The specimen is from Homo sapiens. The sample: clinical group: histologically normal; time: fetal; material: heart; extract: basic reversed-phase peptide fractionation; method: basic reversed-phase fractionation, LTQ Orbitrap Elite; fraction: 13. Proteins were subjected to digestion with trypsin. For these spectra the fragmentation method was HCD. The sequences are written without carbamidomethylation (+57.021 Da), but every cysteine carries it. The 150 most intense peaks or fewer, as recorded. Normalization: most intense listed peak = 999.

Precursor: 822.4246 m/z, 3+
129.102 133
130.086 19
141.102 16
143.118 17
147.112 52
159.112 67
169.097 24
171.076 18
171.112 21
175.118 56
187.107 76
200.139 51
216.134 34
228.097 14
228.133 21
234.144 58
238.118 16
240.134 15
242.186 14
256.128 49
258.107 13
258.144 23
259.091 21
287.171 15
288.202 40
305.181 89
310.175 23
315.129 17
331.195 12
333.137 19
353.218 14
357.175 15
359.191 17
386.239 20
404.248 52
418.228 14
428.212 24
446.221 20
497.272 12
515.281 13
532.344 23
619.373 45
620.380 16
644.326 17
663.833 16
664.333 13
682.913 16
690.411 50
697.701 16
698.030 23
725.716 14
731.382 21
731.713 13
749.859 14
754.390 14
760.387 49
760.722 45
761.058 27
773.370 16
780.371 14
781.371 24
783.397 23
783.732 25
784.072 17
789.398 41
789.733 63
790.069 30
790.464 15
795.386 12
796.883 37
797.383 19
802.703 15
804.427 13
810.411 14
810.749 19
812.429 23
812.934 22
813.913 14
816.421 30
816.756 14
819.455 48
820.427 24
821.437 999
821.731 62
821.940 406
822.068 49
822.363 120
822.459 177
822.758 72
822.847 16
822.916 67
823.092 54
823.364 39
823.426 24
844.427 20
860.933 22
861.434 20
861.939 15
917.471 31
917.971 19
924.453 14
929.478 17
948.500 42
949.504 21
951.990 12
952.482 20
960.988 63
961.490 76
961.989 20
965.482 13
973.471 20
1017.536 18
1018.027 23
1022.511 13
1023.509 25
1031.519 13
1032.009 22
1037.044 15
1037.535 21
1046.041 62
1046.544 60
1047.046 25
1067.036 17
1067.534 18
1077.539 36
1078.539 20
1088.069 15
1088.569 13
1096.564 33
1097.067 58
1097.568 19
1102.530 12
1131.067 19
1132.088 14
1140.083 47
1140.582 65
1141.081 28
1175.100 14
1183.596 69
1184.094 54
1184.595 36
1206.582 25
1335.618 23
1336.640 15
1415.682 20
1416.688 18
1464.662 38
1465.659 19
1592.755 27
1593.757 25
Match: VSSTGLSLKKEEEEEEASKVASK
Probability: 99%
Also possible: none in contention
Error: -1.0 ppm
Intensity explained: 45%
Observed mass: 2464.252 Da
Order not fixed by the main ion series: none
Peaks accounted for: y1 (147.11) | y2 (234.14) | y3 (305.18) | y4 (404.25) | y5 (532.34) | y6 (619.37) | y7 (690.41) | y8 (819.46) | y9 (948.50) | y10 (1077.54) | y11 (1206.58) | y12 (1335.62) | y13 (1464.66) | y14 (1592.76) | y14++ (796.88) | y15++ (860.93) | y16++ (917.47) | y17++ (960.99) | y18++ (1017.54) | y19++ (1046.04) | y20++ (1096.56) | y20+++ (731.38) | y21++ (1140.08) | y21+++ (760.39) | y22++ (1183.60) | y22+++ (789.40) | b2 (187.11) | b19++ (1031.52) | y1-H2O (129.10) | y1-NH3 (130.09) | y2-H2O (216.13) | y3-H2O (287.17) | y4-H2O (386.24) | y17-H2O++ (951.99) | y17-NH3++ (952.48) | y19-H2O++ (1037.04) | y19-NH3++ (1037.54) | y21-H2O++ (1131.07) | b2-H2O (169.10) | b3-H2O (256.13) | b4-H2O (357.18) | b19-H2O++ (1022.51) | a2 (159.11) | precursor-H2O+++ (816.42) | internal GL-CO (143.12) | internal GL (171.11) | internal KE-H2O (240.13) | internal LK (242.19) | internal KE (258.14) | internal EE (259.09) | internal SSTG (333.14) | internal STGL (359.19) | internal KKEE (515.28) | y6 isotope (620.38) | y20+++ isotope (731.71) | y21+++ isotope (760.72) | y21+++ 2nd isotope (761.06) | y22+++ isotope (789.73) | y22+++ 2nd isotope (790.07) | y14++ isotope (797.38) | precursor-H2O+++ isotope (816.76) | y15++ isotope (861.43) | y15++ 2nd isotope (861.94) | y16++ isotope (917.97) | y9 isotope (949.50) | y17++ isotope (961.49) | y17++ 2nd isotope (961.99) | y19++ isotope (1046.54) | y19++ 2nd isotope (1047.05) | y10 isotope (1078.54) | y20++ isotope (1097.07) | y20++ 2nd isotope (1097.57) | y21++ isotope (1140.58) | y21++ 2nd isotope (1141.08) | y22++ isotope (1184.09) | y22++ 2nd isotope (1184.60) | y13 isotope (1465.66) | y14 isotope (1593.76)